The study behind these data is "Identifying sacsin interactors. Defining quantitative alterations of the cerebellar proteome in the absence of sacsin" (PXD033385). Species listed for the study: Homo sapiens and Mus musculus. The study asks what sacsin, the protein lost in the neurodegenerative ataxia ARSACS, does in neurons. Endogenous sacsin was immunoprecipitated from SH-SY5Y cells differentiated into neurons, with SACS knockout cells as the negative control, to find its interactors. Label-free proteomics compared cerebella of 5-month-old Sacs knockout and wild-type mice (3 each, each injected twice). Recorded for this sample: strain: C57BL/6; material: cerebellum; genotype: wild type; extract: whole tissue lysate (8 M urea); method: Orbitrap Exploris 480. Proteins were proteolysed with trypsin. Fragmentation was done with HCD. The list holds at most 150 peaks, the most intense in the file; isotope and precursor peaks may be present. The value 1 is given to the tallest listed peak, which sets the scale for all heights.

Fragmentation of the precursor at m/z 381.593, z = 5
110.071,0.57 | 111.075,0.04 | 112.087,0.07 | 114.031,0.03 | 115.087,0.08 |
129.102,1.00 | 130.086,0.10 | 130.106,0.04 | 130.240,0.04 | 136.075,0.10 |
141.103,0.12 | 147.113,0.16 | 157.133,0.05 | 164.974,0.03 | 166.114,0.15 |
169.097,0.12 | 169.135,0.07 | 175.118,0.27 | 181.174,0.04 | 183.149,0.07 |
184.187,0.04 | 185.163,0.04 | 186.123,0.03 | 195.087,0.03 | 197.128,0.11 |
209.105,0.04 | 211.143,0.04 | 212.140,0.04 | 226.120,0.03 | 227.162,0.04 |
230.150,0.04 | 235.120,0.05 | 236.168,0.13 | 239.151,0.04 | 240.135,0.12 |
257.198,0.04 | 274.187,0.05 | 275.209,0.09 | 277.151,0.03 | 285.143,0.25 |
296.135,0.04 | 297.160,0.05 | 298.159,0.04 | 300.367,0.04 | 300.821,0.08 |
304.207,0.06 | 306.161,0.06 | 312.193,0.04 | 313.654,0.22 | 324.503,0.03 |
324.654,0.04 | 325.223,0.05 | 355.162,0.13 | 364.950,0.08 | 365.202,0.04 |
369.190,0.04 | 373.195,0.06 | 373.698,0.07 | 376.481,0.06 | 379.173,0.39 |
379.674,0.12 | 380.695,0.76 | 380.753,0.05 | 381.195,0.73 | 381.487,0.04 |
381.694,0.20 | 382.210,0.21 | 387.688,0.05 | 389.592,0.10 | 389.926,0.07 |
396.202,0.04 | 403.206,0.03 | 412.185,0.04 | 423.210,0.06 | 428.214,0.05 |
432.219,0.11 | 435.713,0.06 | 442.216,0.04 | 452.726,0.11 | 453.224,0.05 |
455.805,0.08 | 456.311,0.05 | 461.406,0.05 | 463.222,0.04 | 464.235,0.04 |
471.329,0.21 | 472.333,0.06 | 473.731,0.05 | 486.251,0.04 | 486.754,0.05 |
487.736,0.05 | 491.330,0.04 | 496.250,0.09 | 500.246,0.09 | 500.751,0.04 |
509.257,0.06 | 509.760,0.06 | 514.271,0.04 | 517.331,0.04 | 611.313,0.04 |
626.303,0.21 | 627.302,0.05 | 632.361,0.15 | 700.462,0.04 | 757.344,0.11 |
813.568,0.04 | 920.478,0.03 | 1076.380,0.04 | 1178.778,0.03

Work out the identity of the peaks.
175.118 y1; 432.219 y3; 285.143 y4(2+); 626.303 y5; 313.654 y5(2+); 757.344 y6; 379.173 y6(2+); 435.713 y7(2+); 463.222 y12(3+); 396.202 b6(2+); 239.151 b2-H2O; 240.135 b2-NH3; 500.246 b4-NH3; 387.688 b6-NH3(2+); 423.210 b7-NH3(2+); 473.731 b8-NH3(2+); 509.257 b9-NH3(2+); 110.071 H immonium; 112.087 R-NH3 immonium; 136.075 Y immonium; 111.075 H immonium M+1; 379.674 y6(2+) M+1; 509.760 b9-NH3(2+) M+1; 627.302 y5 M+1

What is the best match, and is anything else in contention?
QKYPHHATAIMGHQER
Posterior probability: 0.99

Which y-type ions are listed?
y1, y3, y4, y5, y6, y7 and y12.

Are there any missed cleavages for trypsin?
1: after K2.